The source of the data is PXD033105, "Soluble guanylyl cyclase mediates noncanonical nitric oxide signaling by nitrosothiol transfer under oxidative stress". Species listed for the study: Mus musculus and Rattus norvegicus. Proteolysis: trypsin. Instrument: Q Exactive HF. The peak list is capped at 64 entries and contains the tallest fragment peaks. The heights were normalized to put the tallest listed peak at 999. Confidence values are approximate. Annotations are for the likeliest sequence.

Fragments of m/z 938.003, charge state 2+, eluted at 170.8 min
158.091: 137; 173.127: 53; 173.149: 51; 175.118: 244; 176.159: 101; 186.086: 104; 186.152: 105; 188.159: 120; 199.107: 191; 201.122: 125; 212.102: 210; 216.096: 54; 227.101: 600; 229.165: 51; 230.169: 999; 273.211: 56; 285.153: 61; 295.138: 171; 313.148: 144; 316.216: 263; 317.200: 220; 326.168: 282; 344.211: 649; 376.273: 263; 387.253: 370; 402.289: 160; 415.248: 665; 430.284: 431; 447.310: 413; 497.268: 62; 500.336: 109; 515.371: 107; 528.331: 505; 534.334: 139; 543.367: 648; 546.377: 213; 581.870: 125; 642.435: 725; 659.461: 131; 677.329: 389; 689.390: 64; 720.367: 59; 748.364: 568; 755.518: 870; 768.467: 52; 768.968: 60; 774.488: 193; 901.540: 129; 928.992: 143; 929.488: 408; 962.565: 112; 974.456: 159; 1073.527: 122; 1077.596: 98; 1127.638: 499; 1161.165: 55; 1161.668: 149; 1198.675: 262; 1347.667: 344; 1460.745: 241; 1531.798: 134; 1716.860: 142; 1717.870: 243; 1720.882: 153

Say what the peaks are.
158.091 is y1-NH3; 173.127 is internal IS-CO; 175.118 is y1; 199.107 is internal PE-CO; 201.122 is internal IS; 227.101 is internal PE; 230.169 is cleaved tag; 316.216 is a1; 326.168 is internal PEV; 344.211 is b1; 387.253 is a2; 415.248 is b2; 500.336 is a3; 528.331 is b3; 677.329 is b4; 689.390 is y6; 720.367 is a5; 748.364 is b5; 901.540 is y8; 928.992 is p-H2O^2+; 929.488 is p-NH3^2+; 974.456 is b7; 1073.527 is b8; 1127.638 is y10; 1198.675 is y11; 1347.667 is y12; 1460.745 is y13; 1531.798 is y14

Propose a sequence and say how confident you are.
- [+229.1629]-NALC[+45.9877]APEVISLINSR, high
Probable second peptide in the scan: [+229.1629]-SLLVIPNTLAVNAAQDSTDLVAK[+229.1629] (3+, m/z 937.88): 376.273 is y1; 430.284 is b2; 447.310 is y2; 543.367 is b3; 546.377 is y3; 642.435 is b4; 659.461 is y4; 755.518 is b5; 774.488 is y5; 962.565 is y7; 1077.596 is y8